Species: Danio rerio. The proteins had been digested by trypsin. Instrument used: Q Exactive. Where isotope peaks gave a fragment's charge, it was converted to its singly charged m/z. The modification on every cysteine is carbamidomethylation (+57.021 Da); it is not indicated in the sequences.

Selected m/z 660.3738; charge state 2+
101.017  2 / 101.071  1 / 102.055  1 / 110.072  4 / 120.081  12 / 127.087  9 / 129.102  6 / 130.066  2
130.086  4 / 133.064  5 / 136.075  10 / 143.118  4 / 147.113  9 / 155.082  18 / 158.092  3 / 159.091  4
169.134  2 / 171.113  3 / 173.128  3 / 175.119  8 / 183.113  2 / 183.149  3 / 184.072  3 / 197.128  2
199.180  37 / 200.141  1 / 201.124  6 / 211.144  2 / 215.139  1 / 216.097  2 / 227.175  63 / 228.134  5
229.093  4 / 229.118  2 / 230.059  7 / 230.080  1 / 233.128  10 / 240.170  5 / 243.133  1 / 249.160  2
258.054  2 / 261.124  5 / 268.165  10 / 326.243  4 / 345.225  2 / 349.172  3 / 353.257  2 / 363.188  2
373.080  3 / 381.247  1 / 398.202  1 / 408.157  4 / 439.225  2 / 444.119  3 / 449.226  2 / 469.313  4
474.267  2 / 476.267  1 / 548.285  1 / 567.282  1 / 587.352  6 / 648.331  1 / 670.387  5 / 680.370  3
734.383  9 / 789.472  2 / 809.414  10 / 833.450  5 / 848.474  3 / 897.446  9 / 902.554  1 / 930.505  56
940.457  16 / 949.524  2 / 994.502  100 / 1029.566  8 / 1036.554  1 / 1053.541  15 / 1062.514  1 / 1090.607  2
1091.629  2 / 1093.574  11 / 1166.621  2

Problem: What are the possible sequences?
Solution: LLVPYM[Oxidation]LEAVR [high]

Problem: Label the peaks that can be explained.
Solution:
  102.055 imm. E
  136.075 imm. Y
  143.118 internal-AV-CO
  158.092 y1-NH3
  169.134 internal-VP-CO
  171.113 internal-AV
  175.119 y1
  197.128 internal-VP
  199.180 a2
  215.139 internal-LE-CO
  227.175 b2
  233.128 internal-PY-CO
  243.133 internal-LE
  261.124 internal-PY
  326.243 b3
  345.225 y3
  408.157 internal-PYM[Oxidation]
  449.226 y7²⁺
  474.267 y4
  587.352 y5
  670.387 y6-CH4SO
  734.383 y6
  833.450 y7-CH4SO
  897.446 y7
  930.505 y8-CH4SO
  994.502 y8
  1029.566 y9-CH4SO
  1093.574 y9